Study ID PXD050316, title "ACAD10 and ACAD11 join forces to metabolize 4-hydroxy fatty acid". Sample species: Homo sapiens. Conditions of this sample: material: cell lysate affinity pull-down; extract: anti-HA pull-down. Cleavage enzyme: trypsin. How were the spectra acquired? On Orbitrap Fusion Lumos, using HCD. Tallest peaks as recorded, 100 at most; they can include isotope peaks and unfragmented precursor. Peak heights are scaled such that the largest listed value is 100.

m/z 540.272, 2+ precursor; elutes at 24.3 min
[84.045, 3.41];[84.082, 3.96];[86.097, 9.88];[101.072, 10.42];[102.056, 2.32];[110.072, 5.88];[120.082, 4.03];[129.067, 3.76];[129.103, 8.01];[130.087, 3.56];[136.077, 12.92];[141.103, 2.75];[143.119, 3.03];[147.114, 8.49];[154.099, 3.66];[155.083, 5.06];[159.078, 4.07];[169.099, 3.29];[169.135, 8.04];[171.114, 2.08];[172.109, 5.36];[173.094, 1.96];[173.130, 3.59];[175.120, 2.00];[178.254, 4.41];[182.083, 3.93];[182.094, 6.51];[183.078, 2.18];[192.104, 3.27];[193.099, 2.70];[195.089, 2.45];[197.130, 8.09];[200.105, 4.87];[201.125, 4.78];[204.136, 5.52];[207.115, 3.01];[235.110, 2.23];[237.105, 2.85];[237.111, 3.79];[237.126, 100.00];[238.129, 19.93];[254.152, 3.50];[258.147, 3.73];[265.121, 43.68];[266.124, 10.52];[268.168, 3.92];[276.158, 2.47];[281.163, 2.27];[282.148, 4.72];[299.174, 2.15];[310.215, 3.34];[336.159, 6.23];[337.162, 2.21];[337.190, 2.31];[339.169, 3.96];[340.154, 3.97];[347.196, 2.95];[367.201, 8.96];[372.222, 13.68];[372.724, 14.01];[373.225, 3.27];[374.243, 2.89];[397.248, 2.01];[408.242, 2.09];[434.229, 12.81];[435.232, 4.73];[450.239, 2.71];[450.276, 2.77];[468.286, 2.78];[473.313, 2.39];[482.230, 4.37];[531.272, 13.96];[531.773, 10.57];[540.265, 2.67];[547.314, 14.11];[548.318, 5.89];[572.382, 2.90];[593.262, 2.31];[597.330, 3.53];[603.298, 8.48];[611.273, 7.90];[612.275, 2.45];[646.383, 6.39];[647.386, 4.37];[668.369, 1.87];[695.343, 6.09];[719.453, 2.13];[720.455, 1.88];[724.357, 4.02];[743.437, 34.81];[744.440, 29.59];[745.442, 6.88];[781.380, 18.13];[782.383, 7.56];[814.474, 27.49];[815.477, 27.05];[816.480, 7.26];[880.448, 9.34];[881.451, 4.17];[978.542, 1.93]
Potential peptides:
1. QAVGLEDYGK (prob. 99%)
Mods: none | Theoretical neutral mass: 1078.5295 Da | Intensity explained: 26% | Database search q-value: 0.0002 | Peptide ends: one end was not made by the enzyme
Peak assignments: imm(E-H2O) 84.045, imm(K-NH3) 84.082, imm(L/I) 86.097, a1 101.072, imm(E) 102.056, y1-H2O 129.103, y1-NH3 130.087, imm(Y) 136.077, y1 147.114, a2 172.109, b2-H2O 182.094, b2-NH3 183.078, b2 200.105, y2 204.136, b3-H2O 281.163, b3-NH3 282.148, b3 299.174, b4-NH3 339.169, y3 367.201, y4 482.230, prec-H2O++ 531.272, prec-H2O++ iso1 531.773, y5-H2O 593.262, y5 611.273, y5 iso1 612.275, b7-H2O 695.343, y6 724.357, y7 781.380, y7 iso1 782.383, y8 880.448, y8 iso1 881.451